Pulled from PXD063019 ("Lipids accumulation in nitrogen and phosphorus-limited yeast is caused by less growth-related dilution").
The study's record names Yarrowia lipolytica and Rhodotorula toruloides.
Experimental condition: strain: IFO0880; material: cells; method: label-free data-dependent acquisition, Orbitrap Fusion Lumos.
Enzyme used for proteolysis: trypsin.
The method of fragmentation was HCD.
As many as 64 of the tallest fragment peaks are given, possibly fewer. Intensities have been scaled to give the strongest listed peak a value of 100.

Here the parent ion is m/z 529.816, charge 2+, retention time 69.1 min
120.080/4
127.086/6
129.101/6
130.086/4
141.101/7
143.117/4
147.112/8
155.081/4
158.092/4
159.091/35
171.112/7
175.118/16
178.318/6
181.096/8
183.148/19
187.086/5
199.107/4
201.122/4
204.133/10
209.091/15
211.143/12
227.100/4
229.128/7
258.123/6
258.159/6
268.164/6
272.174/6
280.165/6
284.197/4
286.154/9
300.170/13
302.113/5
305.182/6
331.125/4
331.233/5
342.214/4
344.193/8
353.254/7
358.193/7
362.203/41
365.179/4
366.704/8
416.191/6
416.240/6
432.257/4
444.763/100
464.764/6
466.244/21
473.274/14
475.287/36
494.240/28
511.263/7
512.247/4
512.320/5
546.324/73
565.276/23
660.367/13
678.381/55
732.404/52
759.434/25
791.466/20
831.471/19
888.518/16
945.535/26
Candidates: {"LGPIFAEALK": "secure"}
Formula: C51H83N11O13
Theoretical neutral mass: 1057.6172 Da
Cleavages seen: 6 of 9
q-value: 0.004
Precursor neutral mass: 1057.617 Da
Residues whose order the peaks leave open: F5-E7, A8-L9
Peak labels:
| m/z | ion |
|---|---|
| 444.763 | y_8++ |
| 678.381 | y_6+ |
| 945.535 | y_9+ |
| 791.466 | y_7+ |
| 888.518 | y_8+ |
| 473.274 | y_9++ |
| 660.367 | y_6-H2O+ |
| 147.112 | y_1+ |
| 171.112 | b_2+ |
| 464.764 | y_9-NH3++ |
| 268.164 | b_3+ |
| 129.101 | y_1-H2O+ |
| 331.233 | y_3+ |
| 120.080 | Imm-F |
| 130.086 | y_1-NH3+ |
| 143.117 | a_2+ |